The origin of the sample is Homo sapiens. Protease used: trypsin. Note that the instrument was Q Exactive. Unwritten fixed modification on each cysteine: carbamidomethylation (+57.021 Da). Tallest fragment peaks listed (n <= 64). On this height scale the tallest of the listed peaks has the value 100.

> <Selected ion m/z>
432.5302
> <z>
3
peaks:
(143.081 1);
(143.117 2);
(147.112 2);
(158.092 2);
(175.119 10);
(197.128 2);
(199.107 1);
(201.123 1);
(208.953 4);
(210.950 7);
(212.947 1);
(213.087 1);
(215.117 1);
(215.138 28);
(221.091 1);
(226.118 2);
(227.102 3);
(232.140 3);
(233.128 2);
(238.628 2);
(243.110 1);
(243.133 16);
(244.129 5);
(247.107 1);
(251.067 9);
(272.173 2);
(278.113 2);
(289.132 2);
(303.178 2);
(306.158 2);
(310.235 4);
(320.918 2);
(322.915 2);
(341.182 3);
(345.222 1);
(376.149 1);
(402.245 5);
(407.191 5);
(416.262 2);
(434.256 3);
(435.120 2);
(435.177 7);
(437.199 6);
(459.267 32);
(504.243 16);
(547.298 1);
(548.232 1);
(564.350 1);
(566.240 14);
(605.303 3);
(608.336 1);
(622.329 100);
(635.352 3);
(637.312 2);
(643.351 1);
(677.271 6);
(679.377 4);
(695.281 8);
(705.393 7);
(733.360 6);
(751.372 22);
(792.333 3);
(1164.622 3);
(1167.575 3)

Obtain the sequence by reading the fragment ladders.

Neutral precursor mass: 1294.569 Da, from m/z 432.5302 at charge 3+.

y series (read from the C-terminus; start 19.018, water plus a proton):
y1 175.119: +156.101 = R
y2 306.158: +131.039 = M
y3 437.199: +131.041 = M
y4 566.240: +129.041 = E
y5 695.281: +129.041 = E
y6 792.333: +97.052 = P
Gap from the last y ion to MH+: 503.24 = a gap that this step does not resolve

Start at 1.007 (a proton) and follow the b series from the N-terminus:
b2 244.129: +243.122 = a gap that may be D + K, or R + S (this step gives no order)
b3 341.182: +97.053 = P
b4 504.243: +163.061 = Y

Together the steps give (243.122 Da)PYPEEMMR, with each open stretch written as its mass.

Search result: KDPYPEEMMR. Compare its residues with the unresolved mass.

243.122 Da is KD, whose residues add up to 243.122.
Its calculated mass is 1294.569 Da, and the precursor gives 1294.569.

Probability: 99%
Explained peaks:
b4	504.243
y4	566.240
y1	175.119
y5	695.281
y5-H2O	677.271
y3	437.199
b2	244.129
b3	341.182
y6	792.333
b2-NH3	227.102
y1-NH3	158.092
y2	306.158
b2-H2O	226.118
y2-NH3	289.132
y4-H2O	548.232
internal DPY	376.149